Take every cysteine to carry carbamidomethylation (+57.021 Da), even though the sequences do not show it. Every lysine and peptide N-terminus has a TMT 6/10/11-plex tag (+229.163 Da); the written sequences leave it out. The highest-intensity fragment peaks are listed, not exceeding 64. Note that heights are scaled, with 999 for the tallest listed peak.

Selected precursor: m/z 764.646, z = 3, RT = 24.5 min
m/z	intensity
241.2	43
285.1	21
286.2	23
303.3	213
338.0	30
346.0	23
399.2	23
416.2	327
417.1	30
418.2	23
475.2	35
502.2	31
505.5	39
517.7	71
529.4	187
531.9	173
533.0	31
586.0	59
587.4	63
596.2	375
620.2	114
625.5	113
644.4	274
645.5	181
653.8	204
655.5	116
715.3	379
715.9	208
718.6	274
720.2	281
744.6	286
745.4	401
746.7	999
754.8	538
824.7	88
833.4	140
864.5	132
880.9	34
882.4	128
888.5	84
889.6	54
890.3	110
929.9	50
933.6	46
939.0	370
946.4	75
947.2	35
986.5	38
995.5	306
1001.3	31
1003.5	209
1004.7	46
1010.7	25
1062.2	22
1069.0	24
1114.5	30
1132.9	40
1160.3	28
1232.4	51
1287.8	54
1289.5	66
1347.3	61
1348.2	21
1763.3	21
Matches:
- TSSDDES(+79.97)EEDEDDLLQR (confidence 0.98)
PTMs: phosphorylation on S7
Intensity explained: 48%
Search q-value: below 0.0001
Organism: Homo sapiens
Observed mass: 2290.916 Da
Assignments:
y2	303.3
y3	416.2
y4	529.4
y5	644.4
y7	888.5
y8	1003.5
y8++	502.2
b3	505.5
b6	864.5
b8	1160.3
b9	1289.5
b12++	824.7
b13++	882.4
b14++	939.0
b15++	995.5
y2-NH3	286.2
y3-NH3	399.2
y9-H2O	1114.5
b7-H3PO4	933.6
b8-H3PO4++	531.9
b9-H3PO4++	596.2
b10-H3PO4++	653.8
b11-H3PO4++	718.6
b13-H3PO4++	833.4
b14-H3PO4++	890.3
b15-H3PO4++	946.4
b16-H3PO4++	1010.7
y3 13C	417.1
y7 13C	889.6
y8 13C	1004.7

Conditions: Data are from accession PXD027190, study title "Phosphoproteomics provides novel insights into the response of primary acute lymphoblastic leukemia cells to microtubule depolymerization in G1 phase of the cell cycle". The specimen is from Homo sapiens. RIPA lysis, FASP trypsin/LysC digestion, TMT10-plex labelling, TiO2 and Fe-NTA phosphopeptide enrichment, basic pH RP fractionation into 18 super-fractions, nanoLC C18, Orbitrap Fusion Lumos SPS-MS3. Experimental condition: strain: ALL-5 primary acute lymphoblastic leukemia cells; material: cells (G1 phase, elutriated); health: acute lymphoblastic leukemia; medium: Iscove's Modified Dulbecco's Medium with supplements; extract: phosphopeptide enriched (TiO2 and Fe-NTA). Protease: trypsin. Instrument = Orbitrap Fusion Lumos. Fragment tolerance: 0.5 m/z.